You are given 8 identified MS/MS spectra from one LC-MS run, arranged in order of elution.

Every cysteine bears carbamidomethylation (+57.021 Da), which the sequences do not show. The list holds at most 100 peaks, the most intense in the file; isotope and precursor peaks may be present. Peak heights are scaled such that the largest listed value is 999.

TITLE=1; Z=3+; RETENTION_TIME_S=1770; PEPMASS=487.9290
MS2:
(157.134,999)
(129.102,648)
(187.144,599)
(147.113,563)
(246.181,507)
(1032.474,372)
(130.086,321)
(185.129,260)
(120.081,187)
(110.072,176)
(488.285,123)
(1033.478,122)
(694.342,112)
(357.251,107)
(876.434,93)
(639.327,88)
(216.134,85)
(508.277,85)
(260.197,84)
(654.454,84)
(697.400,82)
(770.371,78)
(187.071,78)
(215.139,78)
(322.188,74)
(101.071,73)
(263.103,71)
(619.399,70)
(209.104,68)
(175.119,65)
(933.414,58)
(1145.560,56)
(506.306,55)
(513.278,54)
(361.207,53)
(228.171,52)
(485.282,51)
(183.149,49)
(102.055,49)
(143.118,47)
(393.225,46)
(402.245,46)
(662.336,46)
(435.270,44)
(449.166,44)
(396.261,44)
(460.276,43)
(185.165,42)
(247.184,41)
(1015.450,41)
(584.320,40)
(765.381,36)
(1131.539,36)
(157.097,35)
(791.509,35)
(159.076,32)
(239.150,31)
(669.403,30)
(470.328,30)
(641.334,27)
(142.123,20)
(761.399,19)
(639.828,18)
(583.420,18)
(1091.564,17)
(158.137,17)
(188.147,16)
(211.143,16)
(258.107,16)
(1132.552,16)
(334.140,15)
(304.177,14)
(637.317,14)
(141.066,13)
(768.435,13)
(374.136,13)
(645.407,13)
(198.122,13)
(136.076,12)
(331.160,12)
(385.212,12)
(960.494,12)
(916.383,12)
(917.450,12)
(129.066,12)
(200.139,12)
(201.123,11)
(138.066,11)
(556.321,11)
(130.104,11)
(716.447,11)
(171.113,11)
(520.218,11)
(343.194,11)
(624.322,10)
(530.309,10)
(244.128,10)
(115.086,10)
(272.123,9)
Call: ALVREQAGEFDVK (confident)
What each peak is:
ion	m/z
y1 +K	147.113
y2 +V	246.181
y3 +D	361.207
y4 +F	508.277
y5 +E	637.317
y6 +G	694.342
y7 +A	765.381
y11^2	639.327
b2 +AL	185.129
b6	697.400
b7 +A	768.435
y1-H2O	129.102
y1-NH3	130.086
y2-H2O	228.171
y3-H2O	343.194
a2	157.134
a6	669.403
int(AG)	129.066
int(GE-CO)	159.076
int(GE)	187.071
int(EQ)	258.107
int(FD)	263.103
int(GEF)	334.140
int(GEFD)	449.166
int(VREQ)	513.278
Imm-Q	101.071
Imm-E	102.055
Imm-F	120.081
y1-H2O+i	130.104
a2+i	158.137
y2+i	247.184
y11^2+i	639.828

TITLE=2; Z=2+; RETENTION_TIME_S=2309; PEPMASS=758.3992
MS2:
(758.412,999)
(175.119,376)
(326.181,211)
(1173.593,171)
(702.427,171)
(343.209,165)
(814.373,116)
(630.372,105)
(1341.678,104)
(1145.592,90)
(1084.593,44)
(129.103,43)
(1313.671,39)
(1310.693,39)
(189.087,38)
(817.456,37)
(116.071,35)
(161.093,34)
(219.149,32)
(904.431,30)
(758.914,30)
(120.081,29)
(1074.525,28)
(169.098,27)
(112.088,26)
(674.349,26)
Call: STPEGARDFLVPAR (fairly confident)
What each peak is:
ion	m/z
y1 +R	175.119
y3 +PA	343.209
y6 +FLV	702.427
y7 +D	817.456
b2 +ST	189.087
b8	814.373
b10 +FL	1074.525
b11 +V	1173.593
b13 +PA	1341.678
y3-NH3	326.181
y10-NH3	1084.593
y12-NH3	1310.693
a2	161.093
a11	1145.592
int(PA)	169.098
Imm-R-NH3	112.088
Imm-F	120.081

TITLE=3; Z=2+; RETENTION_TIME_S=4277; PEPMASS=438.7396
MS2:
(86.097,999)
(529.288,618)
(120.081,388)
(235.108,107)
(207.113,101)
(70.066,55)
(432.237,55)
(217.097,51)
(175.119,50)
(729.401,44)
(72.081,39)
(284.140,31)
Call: FSIPWAR (confident)
What each peak is:
ion	m/z
y1 +R	175.119
y3 +WA	432.237
y4 +P	529.288
y6 +SI	729.401
b2 +FS	235.108
b2-H2O	217.097
a2	207.113
int(PW)	284.140
Imm-P	70.066
Imm-L/I	86.097
Imm-F	120.081

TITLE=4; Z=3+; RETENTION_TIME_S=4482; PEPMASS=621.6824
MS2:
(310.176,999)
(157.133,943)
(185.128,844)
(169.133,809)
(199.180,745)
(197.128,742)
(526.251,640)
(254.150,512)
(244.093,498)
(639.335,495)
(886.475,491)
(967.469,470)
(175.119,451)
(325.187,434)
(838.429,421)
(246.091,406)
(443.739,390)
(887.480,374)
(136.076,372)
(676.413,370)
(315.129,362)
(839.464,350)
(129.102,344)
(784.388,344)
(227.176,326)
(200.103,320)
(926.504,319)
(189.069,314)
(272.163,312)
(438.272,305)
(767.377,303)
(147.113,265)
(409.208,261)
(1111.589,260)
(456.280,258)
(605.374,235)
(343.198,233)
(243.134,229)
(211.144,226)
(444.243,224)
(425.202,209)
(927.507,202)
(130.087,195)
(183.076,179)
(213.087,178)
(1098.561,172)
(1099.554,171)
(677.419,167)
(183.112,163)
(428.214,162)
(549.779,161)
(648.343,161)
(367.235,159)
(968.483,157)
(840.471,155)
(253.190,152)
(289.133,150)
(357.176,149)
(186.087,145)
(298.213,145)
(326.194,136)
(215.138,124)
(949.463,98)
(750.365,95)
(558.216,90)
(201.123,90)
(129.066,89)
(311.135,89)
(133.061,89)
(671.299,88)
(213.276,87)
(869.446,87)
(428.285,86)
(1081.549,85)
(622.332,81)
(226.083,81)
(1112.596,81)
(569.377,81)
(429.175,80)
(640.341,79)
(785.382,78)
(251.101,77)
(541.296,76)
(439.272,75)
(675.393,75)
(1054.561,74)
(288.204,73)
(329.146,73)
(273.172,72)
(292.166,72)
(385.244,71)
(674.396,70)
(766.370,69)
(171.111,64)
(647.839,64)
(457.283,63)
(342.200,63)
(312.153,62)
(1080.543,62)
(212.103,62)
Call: ALLSAIPVPDPDIERTR (confident)
What each peak is:
ion	m/z
y1 +R	175.119
y5	674.396
y7 +PD	886.475
y7^2	443.739
y9 +PD	1098.561
y9^2	549.779
y11^2 +PV	647.839
b2 +AL	185.128
b3 +L	298.213
b4 +S	385.244
b5 +A	456.280
y7-NH3	869.446
y9-H2O	1080.543
y11-NH3^2	639.335
b4-H2O	367.235
b5-H2O	438.272
a2	157.133
a5	428.285
int(LSA-H2O)	254.150
int(LSA)	272.163
int(VPD)	312.153
int(PVPD)	409.208
b5-H2O+i	439.272
y7^2+i	444.243
b5+i	457.283
y7+i	887.480
Apparently also in the isolation window: IIDQANELEAQITDYK, charge 3, m/z 621.98; its peaks: y1 147.113, b2 227.176, y2 310.176, b3 342.200, y3 425.202, y4 526.251, b5 541.296, y7 838.429, y8 967.469

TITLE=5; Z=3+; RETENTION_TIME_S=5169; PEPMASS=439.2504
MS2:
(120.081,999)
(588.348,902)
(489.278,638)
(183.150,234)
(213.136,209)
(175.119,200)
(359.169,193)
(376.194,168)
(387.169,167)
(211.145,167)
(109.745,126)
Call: EAGFLPIVLSNR (fairly confident)
What each peak is:
ion	m/z
y1 +R	175.119
y3 +SN	376.194
y4 +L	489.278
y5 +V	588.348
y3-NH3	359.169
b4-H2O	387.169
int(LP-CO)	183.150
int(LP)	211.145
Imm-F	120.081

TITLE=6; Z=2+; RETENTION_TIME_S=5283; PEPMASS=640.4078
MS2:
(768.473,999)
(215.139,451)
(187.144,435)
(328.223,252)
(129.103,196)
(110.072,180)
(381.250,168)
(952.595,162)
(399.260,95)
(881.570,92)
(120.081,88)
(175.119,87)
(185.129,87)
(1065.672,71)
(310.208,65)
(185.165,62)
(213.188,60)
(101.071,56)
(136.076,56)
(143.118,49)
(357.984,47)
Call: TLLALPIVVQGR (fairly confident)
What each peak is:
ion	m/z
y1 +R	175.119
y7	768.473
y9 +AL	952.595
y10 +L	1065.672
b2 +TL	215.139
b3 +L	328.223
b4 +A	399.260
b3-H2O	310.208
b4-H2O	381.250
a2	187.144
int(LA)	185.129
Imm-Q	101.071

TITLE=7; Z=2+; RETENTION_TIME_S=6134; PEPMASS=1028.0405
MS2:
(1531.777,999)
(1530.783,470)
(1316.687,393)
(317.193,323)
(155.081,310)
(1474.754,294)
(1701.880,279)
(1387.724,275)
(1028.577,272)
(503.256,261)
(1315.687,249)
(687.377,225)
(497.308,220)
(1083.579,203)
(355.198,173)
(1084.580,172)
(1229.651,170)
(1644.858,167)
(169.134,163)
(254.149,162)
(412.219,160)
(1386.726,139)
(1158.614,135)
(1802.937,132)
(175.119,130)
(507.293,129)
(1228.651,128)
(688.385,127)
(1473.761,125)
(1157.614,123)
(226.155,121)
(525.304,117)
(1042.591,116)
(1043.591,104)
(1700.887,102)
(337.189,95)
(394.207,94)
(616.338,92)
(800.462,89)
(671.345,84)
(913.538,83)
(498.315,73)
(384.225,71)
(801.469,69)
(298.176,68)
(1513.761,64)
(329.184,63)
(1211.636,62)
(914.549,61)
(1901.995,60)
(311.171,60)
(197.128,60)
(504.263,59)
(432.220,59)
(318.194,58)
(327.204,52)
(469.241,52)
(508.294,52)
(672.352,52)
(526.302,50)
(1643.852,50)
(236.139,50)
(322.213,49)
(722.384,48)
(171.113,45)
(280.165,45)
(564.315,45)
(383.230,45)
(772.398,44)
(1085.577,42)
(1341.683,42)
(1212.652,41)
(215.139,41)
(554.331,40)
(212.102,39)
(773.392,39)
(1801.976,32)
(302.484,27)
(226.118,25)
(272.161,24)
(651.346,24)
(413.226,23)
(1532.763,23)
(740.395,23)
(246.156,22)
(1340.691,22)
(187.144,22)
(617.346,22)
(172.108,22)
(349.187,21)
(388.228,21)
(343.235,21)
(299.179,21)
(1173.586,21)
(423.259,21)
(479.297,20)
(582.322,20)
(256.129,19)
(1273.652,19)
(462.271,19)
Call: GPVTGIGSASADELIAIADAAR (confident)
What each peak is:
ion	m/z
y1 +R	175.119
y2 +A	246.156
y3 +A	317.193
y4 +D	432.220
y5 +A	503.256
y6 +I	616.338
y7 +A	687.377
y8 +I	800.462
y9 +L	913.538
y10 +E	1042.591
y11 +D	1157.614
y12 +A	1228.651
y13 +S	1315.687
y14 +A	1386.726
y15 +S	1473.761
y16 +G	1530.783
y17 +I	1643.852
y18 +G	1700.887
b2 +GP	155.081
b3 +V	254.149
b4 +T	355.198
b5 +G	412.219
b6 +I	525.304
b7 +G	582.322
b9 +SA	740.395
y12-NH3	1211.636
y16-NH3	1513.761
b3-H2O	236.139
b4-H2O	337.189
b5-H2O	394.207
b6-H2O	507.293
b7-H2O	564.315
b8-H2O	651.346
b9-H2O	722.384
a3	226.155
a4	327.204
a5	384.225
a6	497.308
a7	554.331
int(PV-CO)	169.134
int(GI)	171.113
int(PV)	197.128
int(TGI)	272.161
int(PVT-H2O)	280.165
int(PVT)	298.176
int(TGIG)	329.184
int(PVT)+i	299.179
y3+i	318.194
b5+i	413.226
a6+i	498.315
y5+i	504.263
b6-H2O+i	508.294
b6+i	526.302
y6+i	617.346
y7+i	688.385
y8+i	801.469
y9+i	914.549
y10+i	1043.591
y11+i	1158.614
y12+i	1229.651
y13+i	1316.687

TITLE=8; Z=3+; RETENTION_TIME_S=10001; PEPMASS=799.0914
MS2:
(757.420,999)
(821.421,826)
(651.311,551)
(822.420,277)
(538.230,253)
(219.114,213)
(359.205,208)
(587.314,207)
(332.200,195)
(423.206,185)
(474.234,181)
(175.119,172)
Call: FAILNPLTTFEDLVGILDTM[+15.9949]R (fairly confident)
What each peak is:
ion	m/z
y1 +R	175.119
y3 +TM[+15.9949]	423.206
y4 +D	538.230
y5 +L	651.311
y7 +GI	821.421
b2 +FA	219.114
b3 +I	332.200
y3-CH4SO	359.205
y4-CH4SO	474.234
y5-CH4SO	587.314
y7-CH4SO	757.420
y7+i	822.420

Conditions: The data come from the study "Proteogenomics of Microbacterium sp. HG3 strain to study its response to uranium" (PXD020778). Source organism: Microbacterium sp. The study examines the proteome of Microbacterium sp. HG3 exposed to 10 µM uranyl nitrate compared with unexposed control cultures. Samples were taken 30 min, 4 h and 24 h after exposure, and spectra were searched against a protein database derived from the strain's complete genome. Sample details: strain: HG3. For digestion, trypsin was used. MS used: Q Exactive HF.